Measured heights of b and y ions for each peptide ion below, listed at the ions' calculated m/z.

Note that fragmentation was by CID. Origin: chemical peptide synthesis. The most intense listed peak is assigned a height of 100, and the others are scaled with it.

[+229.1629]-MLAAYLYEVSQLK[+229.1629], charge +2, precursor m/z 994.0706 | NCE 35
(361.2107,15) (b1)
(376.2757,65) (y1)
(474.2948,38) (b2)
(489.3598,45) (y2)
(545.3318,49) (b3)
(548.3160,9) (y7^2)
(604.8580,5) (y8^2)
(616.3690,75) (b4)
(617.4184,15) (y3)
(704.4504,65) (y4)
(757.4268,12) (y11^2)
(779.4323,58) (b5)
(803.5188,64) (y5)
(892.5164,100) (b6)
(932.5614,82) (y6)
(1055.5797,63) (b7)
(1095.6248,92) (y7)
(1184.6223,43) (b8)
(1208.7089,78) (y8)
(1283.6907,33) (b9)
(1370.7228,9) (b10)
(1371.7721,60) (y9)
(1442.8092,64) (y10)
(1498.7814,10) (b11)
(1513.8463,26) (y11)
(1611.8654,10) (b12)
(1626.9304,8) (y12)

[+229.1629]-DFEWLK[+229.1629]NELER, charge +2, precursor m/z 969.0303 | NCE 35
(345.1971,7) (b1)
(417.2456,4) (y3)
(492.2656,3) (b2)
(546.2882,1) (y4)
(621.3082,14) (b3)
(639.3683,2) (b6^2)
(658.8798,12) (y8^2)
(660.3311,6) (y5)
(696.3898,6) (b7^2)
(723.4011,3) (y9^2)
(760.9111,11) (b8^2)
(796.9354,100) (y10^2)
(807.3875,7) (b4)
(817.4531,9) (b9^2)
(881.9744,19) (b10^2)
(920.4716,6) (b5)
(1017.5891,9) (y6)
(1130.6731,7) (y7)
(1277.7294,5) (b6)
(1316.7524,12) (y8)
(1391.7723,3) (b7)
(1445.7950,3) (y9)
(1520.8149,6) (b8)
(1592.8634,7) (y10)
(1633.8990,1) (b9)
(1762.9417,11) (b10)

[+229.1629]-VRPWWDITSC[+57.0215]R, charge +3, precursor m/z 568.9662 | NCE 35
(175.1190,2) (y1)
(243.1735,2) (b2^2)
(329.2386,2) (b1)
(335.1496,1) (y2)
(376.1738,7) (y6^2)
(384.7395,2) (b4^2)
(422.1816,4) (y3)
(469.2134,3) (y7^2)
(477.7792,3) (b5^2)
(485.3397,3) (b2)
(523.2293,15) (y4)
(535.2927,100) (b6^2)
(562.2531,7) (y8^2)
(582.3925,1) (b3)
(591.8347,8) (b7^2)
(610.7795,1) (y9^2)
(636.3134,42) (y5)
(642.3585,11) (b8^2)
(685.8746,9) (b9^2)
(688.8300,2) (y10^2)
(751.3403,29) (y6)
(765.8899,5) (b10^2)
(768.4718,1) (b4)
(937.4196,5) (y7)
(1220.5518,2) (y9)

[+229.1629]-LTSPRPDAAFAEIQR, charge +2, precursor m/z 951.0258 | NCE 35
(343.2543,4) (b1)
(416.2616,15) (y3)
(417.7271,2) (y7^2)
(444.3019,6) (b2)
(498.7874,5) (b7^2)
(531.3340,7) (b3)
(545.3042,2) (y4)
(569.8245,1) (b9^2)
(616.3413,2) (y5)
(628.3867,1) (b4)
(643.3588,4) (b10^2)
(678.8773,4) (b11^2)
(685.8624,7) (y12^2)
(729.3784,6) (y13^2)
(743.3986,22) (b12^2)
(763.4097,2) (y6)
(779.9023,3) (y14^2)
(784.4879,9) (b5)
(799.9406,13) (b13^2)
(834.4468,5) (y7)
(863.9699,15) (b14^2)
(881.5406,2) (b6)
(905.4839,100) (y8)
(996.5676,78) (b7)
(1020.5109,1) (y9)
(1067.6046,3) (b8)
(1117.5636,15) (y10)
(1138.6418,2) (b9)
(1285.7102,4) (b10)
(1356.7473,3) (b11)
(1370.7175,2) (y12)
(1457.7495,3) (y13)
(1485.7899,19) (b12)
(1598.8740,3) (b13)
(1726.9325,9) (b14)

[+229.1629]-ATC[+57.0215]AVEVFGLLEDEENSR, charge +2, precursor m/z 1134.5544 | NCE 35
(376.1939,14) (y3)
(402.2550,8) (b2)
(505.2365,10) (y4)
(552.7620,2) (y9^2)
(562.2856,37) (b3)
(633.3228,24) (b4)
(634.2791,31) (y5)
(654.8069,4) (y11^2)
(704.3412,27) (y12^2)
(732.3912,27) (b5)
(749.3060,8) (y6)
(768.8625,4) (y13^2)
(861.4338,45) (b6)
(878.3486,8) (y7)
(933.9305,6) (y16^2)
(960.5022,41) (b7)
(984.4544,4) (y17^2)
(991.4327,18) (y8)
(1104.5167,47) (y9)
(1107.5706,63) (b8)
(1161.5382,41) (y10)
(1164.5920,18) (b9)
(1277.6761,14) (b10)
(1308.6067,37) (y11)
(1390.7601,12) (b11)
(1407.6750,29) (y12)
(1519.8027,18) (b12)
(1536.7177,24) (y13)
(1634.8297,27) (b13)
(1635.7860,25) (y14)
(1706.8231,100) (y15)
(1763.8723,10) (b14)
(1866.8538,6) (y16)
(1892.9149,18) (b15)
(1967.9015,6) (y17)

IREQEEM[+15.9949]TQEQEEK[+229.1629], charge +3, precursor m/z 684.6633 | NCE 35
(253.1628,4) (y2^2)
(270.1924,4) (b2)
(317.6841,2) (y3^2)
(376.2757,58) (y1)
(381.7134,11) (y4^2)
(399.2350,2) (b3)
(446.2347,6) (y5^2)
(466.7108,3) (b7^2)
(505.3183,100) (y2)
(510.2640,8) (y6^2)
(517.2346,8) (b8^2)
(527.2936,12) (b4)
(560.7878,17) (y7^2)
(581.2639,29) (b9^2)
(634.3609,81) (y3)
(645.7852,55) (b10^2)
(656.3362,13) (b5)
(698.8268,4) (y9^2)
(709.8145,56) (b11^2)
(762.4195,36) (y4)
(763.3481,17) (y10^2)
(774.3358,66) (b12^2)
(785.3788,15) (b6)
(838.8571,46) (b13^2)
(891.4621,27) (y5)
(932.4142,17) (b7)
(1019.5207,3) (y6)
(1033.4619,11) (b8)
(1120.5684,2) (y7)
(1161.5205,14) (b9)
(1290.5631,10) (b10)
(1418.6216,2) (b11)

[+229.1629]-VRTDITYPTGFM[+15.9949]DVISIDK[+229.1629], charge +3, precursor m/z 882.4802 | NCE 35
(302.6970,6) (y3^2)
(329.2386,3) (b1)
(351.2108,17) (b4^2)
(376.2757,61) (y1)
(458.2767,3) (b6^2)
(491.3027,42) (y2)
(539.8083,17) (b7^2)
(586.3874,3) (b3)
(588.3347,6) (b8^2)
(604.3867,31) (y3)
(638.8586,8) (b9^2)
(656.8546,11) (y9^2)
(667.3693,8) (b10^2)
(691.4188,100) (y4)
(701.4144,11) (b4)
(735.8892,3) (y11^2)
(740.9035,22) (b11^2)
(784.4156,14) (y12^2)
(804.5028,78) (y5)
(814.4984,28) (b5)
(865.9473,31) (y13^2)
(871.9347,25) (b13^2)
(903.5712,25) (y6)
(915.5461,8) (b6)
(916.4711,6) (y14^2)
(921.4689,97) (b14^2)
(978.0109,83) (b15^2)
(1018.5982,17) (y7)
(1021.5269,25) (b16^2)
(1030.5266,3) (y16^2)
(1078.0690,6) (b17^2)
(1078.6094,47) (b7)
(1081.0504,6) (y17^2)
(1135.5824,25) (b18^2)
(1165.6335,6) (y8)
(1276.7098,14) (b9)
(1333.7313,3) (b10)
(1480.7998,3) (b11)
(1567.8239,3) (y12)